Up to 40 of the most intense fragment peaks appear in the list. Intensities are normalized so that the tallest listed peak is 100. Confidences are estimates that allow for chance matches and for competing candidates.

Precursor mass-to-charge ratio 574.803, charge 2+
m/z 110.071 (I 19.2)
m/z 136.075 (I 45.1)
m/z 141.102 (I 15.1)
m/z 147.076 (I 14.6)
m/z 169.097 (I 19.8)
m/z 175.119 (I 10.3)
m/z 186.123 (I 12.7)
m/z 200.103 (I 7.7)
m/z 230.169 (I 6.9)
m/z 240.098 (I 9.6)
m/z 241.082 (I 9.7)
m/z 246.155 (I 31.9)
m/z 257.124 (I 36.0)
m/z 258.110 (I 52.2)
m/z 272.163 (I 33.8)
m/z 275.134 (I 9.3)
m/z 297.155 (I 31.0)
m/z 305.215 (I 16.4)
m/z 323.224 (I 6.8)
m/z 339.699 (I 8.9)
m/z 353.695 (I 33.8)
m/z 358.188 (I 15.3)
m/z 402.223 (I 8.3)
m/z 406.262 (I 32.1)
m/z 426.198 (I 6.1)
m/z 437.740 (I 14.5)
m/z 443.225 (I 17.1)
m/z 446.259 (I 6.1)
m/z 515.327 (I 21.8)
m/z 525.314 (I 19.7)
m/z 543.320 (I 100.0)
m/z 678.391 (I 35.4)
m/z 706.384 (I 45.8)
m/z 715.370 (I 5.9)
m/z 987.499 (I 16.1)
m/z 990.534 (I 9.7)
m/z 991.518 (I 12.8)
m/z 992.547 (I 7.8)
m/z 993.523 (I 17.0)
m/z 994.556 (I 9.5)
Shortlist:
  (+304.21)-THYPAQQ, 0.99
Mods: a TMTpro tag on the N-terminus
Monoisotopic mass: 1147.5947 Da
Bonds covered: 6 of 6
Termini: one end was not made by the enzyme
Peaks accounted for: 110.071 (H immonium); 136.075 (Y immonium); 141.102 (internal PA-CO); 147.076 (y_1); 169.097 (internal PA); 200.103 (internal AQ); 257.124 (y_2-H2O); 258.110 (y_2-NH3); 275.134 (y_2); 297.155 (internal PAQ); 305.215 (whole tag); 402.223 (b_4^2); 406.262 (b_1); 426.198 (y_4-NH3); 437.740 (b_5^2); 443.225 (y_4); 515.327 (a_2); 525.314 (b_2-H2O); 543.320 (b_2); 678.391 (a_3); 706.384 (b_3)

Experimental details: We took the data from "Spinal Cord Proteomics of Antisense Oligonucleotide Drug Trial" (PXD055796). The sample originates from Homo sapiens. The sample: run type: fraction series; material: spinal cord tissue; extract: high-pH reversed-phase peptide fraction; fraction: 56. Protease: trypsin. For these measurements the instrument was Orbitrap Astral and fragmentation was done by HCD.